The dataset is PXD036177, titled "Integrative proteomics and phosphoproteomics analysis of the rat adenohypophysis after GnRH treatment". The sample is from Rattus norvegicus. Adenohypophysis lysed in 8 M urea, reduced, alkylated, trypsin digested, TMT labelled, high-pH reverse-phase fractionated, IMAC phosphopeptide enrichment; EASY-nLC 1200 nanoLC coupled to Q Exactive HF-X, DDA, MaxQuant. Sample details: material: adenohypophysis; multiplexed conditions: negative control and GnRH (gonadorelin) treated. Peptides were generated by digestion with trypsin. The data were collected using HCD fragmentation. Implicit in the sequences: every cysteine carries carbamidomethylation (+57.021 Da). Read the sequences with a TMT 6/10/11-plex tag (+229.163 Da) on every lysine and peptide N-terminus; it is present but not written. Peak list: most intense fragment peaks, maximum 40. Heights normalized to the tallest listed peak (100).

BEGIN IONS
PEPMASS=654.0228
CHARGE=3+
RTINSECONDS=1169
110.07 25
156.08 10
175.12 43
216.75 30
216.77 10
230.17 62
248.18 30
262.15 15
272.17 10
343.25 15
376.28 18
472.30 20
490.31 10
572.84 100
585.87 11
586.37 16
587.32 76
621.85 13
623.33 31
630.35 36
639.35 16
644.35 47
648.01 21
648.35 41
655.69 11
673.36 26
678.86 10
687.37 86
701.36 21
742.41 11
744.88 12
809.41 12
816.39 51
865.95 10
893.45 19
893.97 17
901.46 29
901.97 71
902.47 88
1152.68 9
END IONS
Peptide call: LEN[+0.9840]NDNKPVTNSR
Estimated confidence: 0.98
Could also be: none
Modifications: deamidation on N3
Formula: C76[13C]8H140N22[15N]2O29
Precursor mass error: +2.0 ppm
Intensity explained: 59%
Bond coverage: 9 of 12
Residues the ladder does not order: N6-K7, P8-V9, T10-N11
Ion assignments:
mz,ion
175.12,y1
230.17,cleaved tag
262.15,y2
343.25,b1
472.30,b2
572.84,y8^2
587.32,b3
630.35,y9^2
644.35,b7^2
648.01,precursor-18^3
648.35,precursor-17^3
673.36,y6
678.86,y10-17^2
687.37,y10^2
701.36,b4
742.41,b9^2
744.88,y11^2
809.41,y12^2
816.39,b5